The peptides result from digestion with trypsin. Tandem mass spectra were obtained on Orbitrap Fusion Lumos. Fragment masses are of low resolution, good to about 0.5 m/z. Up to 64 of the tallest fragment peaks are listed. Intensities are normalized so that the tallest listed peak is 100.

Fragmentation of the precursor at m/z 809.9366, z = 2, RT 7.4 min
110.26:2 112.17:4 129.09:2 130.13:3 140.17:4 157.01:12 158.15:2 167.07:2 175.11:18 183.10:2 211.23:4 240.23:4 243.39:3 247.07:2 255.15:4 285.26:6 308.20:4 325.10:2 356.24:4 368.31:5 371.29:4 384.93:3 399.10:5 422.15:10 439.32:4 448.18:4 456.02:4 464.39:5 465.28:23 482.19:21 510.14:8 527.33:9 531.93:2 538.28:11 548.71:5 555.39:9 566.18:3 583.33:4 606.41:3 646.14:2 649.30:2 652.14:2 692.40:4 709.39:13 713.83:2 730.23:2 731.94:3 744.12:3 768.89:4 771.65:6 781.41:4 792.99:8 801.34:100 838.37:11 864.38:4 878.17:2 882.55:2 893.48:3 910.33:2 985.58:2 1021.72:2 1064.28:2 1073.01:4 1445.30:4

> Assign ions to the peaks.
175.11 y1 | 482.19 y4 | 709.39 y6 | 838.37 y7 | 731.94 y13++ | 285.26 b2 | 399.10 b3 | 555.39 b5 | 781.41 b7 | 910.33 b8 | 157.01 y1-H2O | 368.31 y3-NH3 | 464.39 y4-H2O | 465.28 y4-NH3 | 692.40 y6-NH3 | 439.32 b4-NH3 | 538.28 b5-NH3 | 893.48 b8-NH3 | 129.09 a1 | 371.29 a3 | 527.33 a5 | 801.34 precursor-H2O++

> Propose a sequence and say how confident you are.
RQNGVPEENLPPIR (confidence 99%)

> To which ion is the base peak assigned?
m/z 801.34 is identified as precursor-H2O++, representing the whole peptide after loss of water.

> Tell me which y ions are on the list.
y1, y4, y6, y7 and y13.